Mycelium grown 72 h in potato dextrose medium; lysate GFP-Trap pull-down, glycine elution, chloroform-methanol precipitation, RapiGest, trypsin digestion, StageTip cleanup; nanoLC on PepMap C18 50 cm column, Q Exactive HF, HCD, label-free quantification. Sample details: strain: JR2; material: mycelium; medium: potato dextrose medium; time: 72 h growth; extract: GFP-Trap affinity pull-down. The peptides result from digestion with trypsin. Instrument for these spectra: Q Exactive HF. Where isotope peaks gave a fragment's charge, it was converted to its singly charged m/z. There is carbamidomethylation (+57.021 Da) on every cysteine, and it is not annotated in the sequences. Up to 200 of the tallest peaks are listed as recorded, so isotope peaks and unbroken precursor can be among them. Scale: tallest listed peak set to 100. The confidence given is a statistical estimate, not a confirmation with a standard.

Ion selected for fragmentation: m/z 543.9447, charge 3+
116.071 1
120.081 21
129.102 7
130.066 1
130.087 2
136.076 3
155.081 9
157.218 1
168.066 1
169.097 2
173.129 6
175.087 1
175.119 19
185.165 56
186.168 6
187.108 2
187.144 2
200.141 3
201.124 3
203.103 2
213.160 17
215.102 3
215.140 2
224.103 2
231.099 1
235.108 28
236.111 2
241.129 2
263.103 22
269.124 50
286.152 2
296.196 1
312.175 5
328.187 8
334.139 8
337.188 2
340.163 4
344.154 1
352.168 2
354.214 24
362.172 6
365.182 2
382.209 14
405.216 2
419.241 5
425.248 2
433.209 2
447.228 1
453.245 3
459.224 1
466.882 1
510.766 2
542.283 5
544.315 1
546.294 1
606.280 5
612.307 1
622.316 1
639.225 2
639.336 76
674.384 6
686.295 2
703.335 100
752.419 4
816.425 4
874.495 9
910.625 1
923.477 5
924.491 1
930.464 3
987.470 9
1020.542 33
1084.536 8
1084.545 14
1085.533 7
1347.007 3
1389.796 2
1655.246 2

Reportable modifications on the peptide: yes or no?
Yes. Modification entry: oxidation on M12.

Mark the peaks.
175.12 y1 +R, 312.18 y2 +H, 606.28 y4 +FM(ox), 703.34 y5 +P, 352.17 y5 2+, 816.43 y6 +I, 930.46 y7 +N, 1084.54 y9 +PG, 213.16 b2 +IV, 328.19 b3 +D, 546.29 b5 +FA, 542.28 y4-CH4SO, 639.34 y5-CH4SO, 752.42 y6-CH4SO, 1020.54 y9-CH4SO, 185.17 a2, 269.12 int PGN, 334.14 int DFA, 340.16 int APGN, 362.17 int VDF, 382.21 int PGNI, 433.21 int VDFA, 120.08 immonium F, 186.17 a2 M+1, 1085.53 y9 M+1

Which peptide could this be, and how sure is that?
IVDFAPGNIPFM(ox)HR
Posterior probability: 0.99